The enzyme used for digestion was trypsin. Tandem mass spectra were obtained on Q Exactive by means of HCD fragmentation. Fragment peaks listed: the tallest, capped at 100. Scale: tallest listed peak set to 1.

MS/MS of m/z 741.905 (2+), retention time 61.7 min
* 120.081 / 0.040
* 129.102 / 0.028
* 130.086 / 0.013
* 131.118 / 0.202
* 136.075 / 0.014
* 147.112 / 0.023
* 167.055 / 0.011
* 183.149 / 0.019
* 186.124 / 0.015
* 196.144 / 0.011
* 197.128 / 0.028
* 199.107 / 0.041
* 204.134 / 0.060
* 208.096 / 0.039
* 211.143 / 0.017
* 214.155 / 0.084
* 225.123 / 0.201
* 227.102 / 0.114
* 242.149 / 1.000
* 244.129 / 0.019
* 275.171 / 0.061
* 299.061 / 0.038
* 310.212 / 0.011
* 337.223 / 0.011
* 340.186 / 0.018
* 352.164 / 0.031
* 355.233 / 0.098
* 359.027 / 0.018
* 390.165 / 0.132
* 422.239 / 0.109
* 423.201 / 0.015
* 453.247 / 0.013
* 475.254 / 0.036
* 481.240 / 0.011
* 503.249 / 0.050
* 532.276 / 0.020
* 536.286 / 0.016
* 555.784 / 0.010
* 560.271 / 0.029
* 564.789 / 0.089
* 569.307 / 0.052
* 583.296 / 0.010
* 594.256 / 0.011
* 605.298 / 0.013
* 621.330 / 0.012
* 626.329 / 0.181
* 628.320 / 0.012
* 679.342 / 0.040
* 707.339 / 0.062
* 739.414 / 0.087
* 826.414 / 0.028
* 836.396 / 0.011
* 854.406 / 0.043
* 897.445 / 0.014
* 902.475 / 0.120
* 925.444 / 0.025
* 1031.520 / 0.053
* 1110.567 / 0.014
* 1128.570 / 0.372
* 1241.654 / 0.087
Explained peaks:
120.081,imm F
129.102,y1-H2O
130.086,y1-NH3
136.075,imm Y
147.112,y1
183.149,internal LP-CO
186.124,y2-H2O
199.107,internal PE-CO
204.134,y2
211.143,internal LP
214.155,a2
225.123,b2-NH3
227.102,internal PE
242.149,b2
275.171,y3
337.223,b3-H2O
340.186,internal LPE
352.164,internal GFF
355.233,b3
390.165,internal PEY
422.239,y4
423.201,internal GFFA
503.249,internal LPEY
555.784,y10-H2O++
560.271,internal PEYLG
564.789,y10++
569.307,y5
621.330,y11++
626.329,y6
707.339,internal PEYLGF
739.414,y7
902.475,y8
1031.520,y9
1110.567,y10-H2O
1128.570,y10
1241.654,y11
Candidate: IQLPEYLGFFAGK (99%)
Modifications: none; Monoisotopic mass: 1481.7919 Da; Cleavages seen: 11 of 12; Order not shown by the fragments: I1-Q2